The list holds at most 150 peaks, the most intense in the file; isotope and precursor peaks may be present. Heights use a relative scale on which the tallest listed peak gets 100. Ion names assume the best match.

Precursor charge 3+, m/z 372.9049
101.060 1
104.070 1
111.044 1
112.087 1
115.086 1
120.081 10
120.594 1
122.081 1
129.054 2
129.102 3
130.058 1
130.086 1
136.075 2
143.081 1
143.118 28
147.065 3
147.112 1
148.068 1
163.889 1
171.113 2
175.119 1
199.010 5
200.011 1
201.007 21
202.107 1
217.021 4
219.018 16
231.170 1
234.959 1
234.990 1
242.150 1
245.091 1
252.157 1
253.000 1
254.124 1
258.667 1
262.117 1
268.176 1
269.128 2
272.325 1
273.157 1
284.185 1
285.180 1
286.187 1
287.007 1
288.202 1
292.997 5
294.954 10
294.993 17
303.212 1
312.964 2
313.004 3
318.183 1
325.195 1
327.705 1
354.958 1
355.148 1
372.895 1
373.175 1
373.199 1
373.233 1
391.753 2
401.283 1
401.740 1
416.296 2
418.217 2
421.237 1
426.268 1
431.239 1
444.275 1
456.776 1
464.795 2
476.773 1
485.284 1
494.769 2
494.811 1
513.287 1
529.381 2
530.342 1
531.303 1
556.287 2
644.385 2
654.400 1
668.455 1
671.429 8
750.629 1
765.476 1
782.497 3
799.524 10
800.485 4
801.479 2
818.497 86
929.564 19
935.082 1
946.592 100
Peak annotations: 147.112 -> y1, 303.212 -> y2, 416.296 -> y3, 529.381 -> y4, 799.524 -> y6, 946.592 -> y7, 530.342 -> y8^2, 171.113 -> b2, 318.183 -> b3, 129.102 -> y1-18, 130.086 -> y1-17, 286.187 -> y2-17, 668.455 -> y5-17, 782.497 -> y6-17, 391.753 -> y6-17^2, 929.564 -> y7-17, 143.118 -> a2, 262.117 -> internal-FN, 418.217 -> internal-FNR, 531.303 -> internal-LFNR, 112.087 -> imm R-17, 120.081 -> imm F
Putative IDs:
* GLFNRIIRK (confidence 0.99)
Modified residues: none | Molecular formula: C51H89N17O11 | Intensity explained: 45% | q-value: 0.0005 | Source protein: RNA cytidine acetyltransferase (NAT10, Q9H0A0) | Location: 893-901 | Species: Homo sapiens | Order not shown by the fragments: N4-R5

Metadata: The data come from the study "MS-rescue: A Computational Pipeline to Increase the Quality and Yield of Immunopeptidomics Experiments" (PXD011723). Material from Homo sapiens was analysed. Experimental condition: strain: Jurkat; material: cells; health: T-cell acute lymphoblastic leukemia; treatment: lysis with sodium deoxycholate; dose: 0.25% (w/v); extract: HLA class I immunoprecipitation (W6/32); fraction: pooled odd fractions. Which protease was used? None; the peptides were measured undigested. Measurements were performed with Orbitrap Fusion Lumos as the instrument.